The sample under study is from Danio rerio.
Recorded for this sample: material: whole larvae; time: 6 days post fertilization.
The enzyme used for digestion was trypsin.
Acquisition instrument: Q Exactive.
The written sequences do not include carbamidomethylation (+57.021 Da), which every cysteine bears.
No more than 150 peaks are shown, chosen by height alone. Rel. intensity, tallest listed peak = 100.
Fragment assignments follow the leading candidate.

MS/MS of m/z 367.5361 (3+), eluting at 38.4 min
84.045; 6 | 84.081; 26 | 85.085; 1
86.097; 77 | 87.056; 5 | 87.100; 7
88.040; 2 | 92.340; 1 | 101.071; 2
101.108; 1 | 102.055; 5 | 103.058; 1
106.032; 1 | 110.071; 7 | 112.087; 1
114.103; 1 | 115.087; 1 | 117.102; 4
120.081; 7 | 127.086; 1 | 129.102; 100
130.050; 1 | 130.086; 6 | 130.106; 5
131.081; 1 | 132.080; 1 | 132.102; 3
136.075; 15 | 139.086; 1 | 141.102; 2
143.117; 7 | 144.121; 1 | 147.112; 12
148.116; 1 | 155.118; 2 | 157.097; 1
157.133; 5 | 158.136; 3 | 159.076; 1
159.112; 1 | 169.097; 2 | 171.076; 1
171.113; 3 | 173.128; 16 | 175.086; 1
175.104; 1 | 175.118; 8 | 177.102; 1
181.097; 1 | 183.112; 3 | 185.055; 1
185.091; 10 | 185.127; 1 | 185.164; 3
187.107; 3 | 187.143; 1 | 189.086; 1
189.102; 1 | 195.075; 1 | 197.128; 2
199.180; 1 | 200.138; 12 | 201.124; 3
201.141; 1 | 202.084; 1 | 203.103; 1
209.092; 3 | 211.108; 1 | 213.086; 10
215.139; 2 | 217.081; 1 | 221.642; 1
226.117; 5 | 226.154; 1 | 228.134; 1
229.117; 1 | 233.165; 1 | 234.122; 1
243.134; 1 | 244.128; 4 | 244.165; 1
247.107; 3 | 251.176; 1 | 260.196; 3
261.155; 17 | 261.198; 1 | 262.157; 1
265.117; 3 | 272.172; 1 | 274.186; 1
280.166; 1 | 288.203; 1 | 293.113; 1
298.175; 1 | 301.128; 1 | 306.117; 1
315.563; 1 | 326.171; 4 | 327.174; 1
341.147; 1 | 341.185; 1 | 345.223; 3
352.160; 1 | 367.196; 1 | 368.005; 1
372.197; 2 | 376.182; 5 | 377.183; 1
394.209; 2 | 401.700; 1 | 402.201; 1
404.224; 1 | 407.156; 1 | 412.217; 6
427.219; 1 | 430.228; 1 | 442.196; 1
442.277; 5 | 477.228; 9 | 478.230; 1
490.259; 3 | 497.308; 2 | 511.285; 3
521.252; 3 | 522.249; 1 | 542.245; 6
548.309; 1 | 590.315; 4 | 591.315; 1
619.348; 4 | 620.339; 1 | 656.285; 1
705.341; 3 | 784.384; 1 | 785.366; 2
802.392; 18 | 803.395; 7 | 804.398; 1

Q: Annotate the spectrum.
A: K-NH3 immonium = 84.081, K-NH3 immonium 13C = 85.085, L/I immonium = 86.097, N immonium = 87.056, L/I immonium 13C = 87.100, D immonium = 88.040, K immonium = 101.108, y1-H2O = 129.102, y1-NH3 = 130.086, y1-H2O 13C = 130.106, y2(2+) = 131.081, b3-H2O(2+) = 141.102, a2 = 143.117, a2 13C = 144.121, y1 = 147.112, y1 13C = 148.116, b2 = 171.113, y2-NH3 = 244.128, y2 = 261.155, y2 13C = 262.157, int PDI = 326.171, int PDI 13C = 327.174, y3 = 376.182, y3 13C = 377.183, y7(2+) = 401.700, y7(2+) 13C = 402.201, int AKPD = 412.217, int PDIT = 427.219, y4 = 477.228, y4 13C = 478.230, b5 = 511.285, int PDITD = 542.245, y5 = 590.315, y5 13C = 591.315, int PDITDN = 656.285, y6 = 705.341, y7-H2O = 784.384, y7-NH3 = 785.366, y7 = 802.392, y7 13C = 803.395, y7 13C2 = 804.398

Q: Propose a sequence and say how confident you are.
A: {"VAKPDITDNK": "99%"}

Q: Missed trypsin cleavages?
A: No missed sites.

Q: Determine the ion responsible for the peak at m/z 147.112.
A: You are looking at y1 at m/z 147.112, which corresponds to the last residue (K), charge 1+.